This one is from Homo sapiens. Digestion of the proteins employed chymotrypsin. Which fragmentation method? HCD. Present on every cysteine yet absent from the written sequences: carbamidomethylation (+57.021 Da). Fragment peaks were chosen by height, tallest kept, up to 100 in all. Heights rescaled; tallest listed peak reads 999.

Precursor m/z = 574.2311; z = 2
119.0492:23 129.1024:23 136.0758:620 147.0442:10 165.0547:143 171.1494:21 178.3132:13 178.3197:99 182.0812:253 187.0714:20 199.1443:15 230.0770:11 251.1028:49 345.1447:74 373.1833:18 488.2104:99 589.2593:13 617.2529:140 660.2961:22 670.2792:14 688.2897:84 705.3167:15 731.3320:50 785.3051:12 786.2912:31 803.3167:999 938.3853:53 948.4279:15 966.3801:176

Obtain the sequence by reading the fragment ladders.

Neutral precursor mass: 1146.448 Da, from m/z 574.2311 at charge 2+.

From a start of one proton (1.007), the b ions read from the N-terminal end:
b? 373.1833: +372.1760 = a mass that would fit W + W
b? 488.2104: +115.0271 = D
b? 617.2529: +129.0425 = E
b? 688.2897: +71.0368 = A
b? 803.3167: +115.0270 = D
b? 966.3801: +163.0634 = Y
Delta mass, final b ion to full peptide (MH+ minus water): 163.06 = Y

Putting the steps together: <gap 372.1760>DEADYY. This is not a full sequence.

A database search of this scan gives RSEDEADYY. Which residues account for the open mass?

RSE weighs 372.176, for the gap of 372.1760.
Total: 1146.447 Da calculated, 1146.448 Da from the precursor.

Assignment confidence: 0.99
Peaks accounted for:
m/z 136.0758: immonium Y
m/z 182.0812: y1
m/z 187.0714: int. AD
m/z 345.1447: y2
m/z 373.1833: b3
m/z 488.2104: b4
m/z 589.2593: a5
m/z 617.2529: b5
m/z 660.2961: a6
m/z 670.2792: b6-H2O
m/z 688.2897: b6
m/z 785.3051: b7-H2O
m/z 786.2912: b7-NH3
m/z 803.3167: b7
m/z 938.3853: a8
m/z 966.3801: b8